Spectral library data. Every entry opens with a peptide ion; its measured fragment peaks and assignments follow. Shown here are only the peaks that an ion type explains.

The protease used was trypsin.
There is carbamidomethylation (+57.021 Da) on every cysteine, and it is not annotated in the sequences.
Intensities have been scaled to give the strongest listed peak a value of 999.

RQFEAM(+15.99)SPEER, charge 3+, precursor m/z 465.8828
(530.254,999) (y4), (632.306,999) (b5), (617.286,677) (y5), (432.238,493) (b3), (604.321,493) (a5), (304.161,452) (y2), (404.239,448) (a3), (175.122,314) (y1)
(433.206,273) (y3), (543.258,269) (b4-H2O), (614.310,269) (b5-H2O), (285.165,225) (b2), (415.202,224) (b3-NH3), (513.226,224) (y4-NH3), (599.282,224) (y5-H2O), (227.105,179) (internal PE)
(265.636,134) (y4++), (779.364,90) (b6), (817.361,90) (y7-H2O)
Est. probability: 99%

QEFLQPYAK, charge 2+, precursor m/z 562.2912
(478.267,999) (y4), (120.084,653) (immonium F), (628.307,512) (b5-H2O), (218.151,509) (y2), (240.100,428) (b2-H2O), (387.165,427) (b3-H2O), (230.114,332) (a2), (381.218,286) (y3)
(500.247,261) (b4-H2O), (136.077,226) (immonium Y), (147.116,190) (y1), (388.143,178) (b3-NH3), (258.109,153) (b2), (719.398,128) (y6), (130.084,94) (y1-NH3), (405.181,82) (b3)
Est. probability: 99%

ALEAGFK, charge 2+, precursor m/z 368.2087
(422.236,999) (y4), (551.268,403) (y5), (533.269,381) (y5-H2O), (294.186,313) (y2), (120.084,305) (immonium F), (314.165,229) (b3), (351.198,229) (y3), (664.377,153) (y6)
Est. probability: 95%

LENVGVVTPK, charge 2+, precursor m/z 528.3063
(244.169,999) (y2), (215.144,731) (a2), (345.215,537) (y3), (600.375,448) (y6), (243.133,373) (b2), (271.142,284) (internal NVG), (226.157,281) (y2-H2O), (813.480,269) (y8)
(942.538,175) (y9), (699.440,136) (y7), (370.210,134) (internal NVGV), (444.291,117) (y4), (543.355,117) (y5), (582.356,117) (y6-H2O), (426.273,73) (y4-H2O)
Est. probability: 99%